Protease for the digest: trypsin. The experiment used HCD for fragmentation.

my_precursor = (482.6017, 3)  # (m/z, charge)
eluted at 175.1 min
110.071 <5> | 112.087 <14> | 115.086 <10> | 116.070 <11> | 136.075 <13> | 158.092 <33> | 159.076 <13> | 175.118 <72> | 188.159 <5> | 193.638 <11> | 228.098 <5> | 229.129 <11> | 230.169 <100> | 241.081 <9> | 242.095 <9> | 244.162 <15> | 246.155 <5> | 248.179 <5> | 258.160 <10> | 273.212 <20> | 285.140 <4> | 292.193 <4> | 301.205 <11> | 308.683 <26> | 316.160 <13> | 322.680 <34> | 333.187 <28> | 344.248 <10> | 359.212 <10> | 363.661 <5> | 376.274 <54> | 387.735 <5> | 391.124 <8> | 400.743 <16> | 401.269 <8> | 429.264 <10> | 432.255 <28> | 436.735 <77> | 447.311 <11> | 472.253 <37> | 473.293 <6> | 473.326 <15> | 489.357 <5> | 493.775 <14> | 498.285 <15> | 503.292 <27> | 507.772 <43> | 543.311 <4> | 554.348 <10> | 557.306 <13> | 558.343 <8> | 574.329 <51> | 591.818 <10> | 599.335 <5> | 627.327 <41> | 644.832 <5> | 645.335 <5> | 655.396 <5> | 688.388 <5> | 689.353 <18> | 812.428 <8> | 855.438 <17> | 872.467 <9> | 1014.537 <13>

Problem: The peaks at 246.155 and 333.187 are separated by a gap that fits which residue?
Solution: They sit 87.032 apart, and that matches serine (S) (residue mass 87.032).

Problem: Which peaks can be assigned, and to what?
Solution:
  175.118 y1
  246.155 y2
  333.187 y3
  432.255 y4
  503.292 y5
  574.329 y6
  689.353 y7
  193.638 b1²⁺
  258.160 b2²⁺
  322.680 b3²⁺
  872.467 b5
  436.735 b5²⁺
  472.253 b6²⁺
  1014.537 b7
  507.772 b7²⁺
  557.306 b8²⁺
  158.092 y1-NH3
  229.129 y2-NH3
  316.160 y3-NH3
  498.285 b2-NH3
  627.327 b3-NH3
  855.438 b5-NH3
  591.818 b9-H2O²⁺
  159.076 int. SA
  112.087 immonium R-NH3
  230.169 cleaved tag

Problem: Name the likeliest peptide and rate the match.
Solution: [TMT6plex]-REELDAAVSAR
Estimated probability: 99%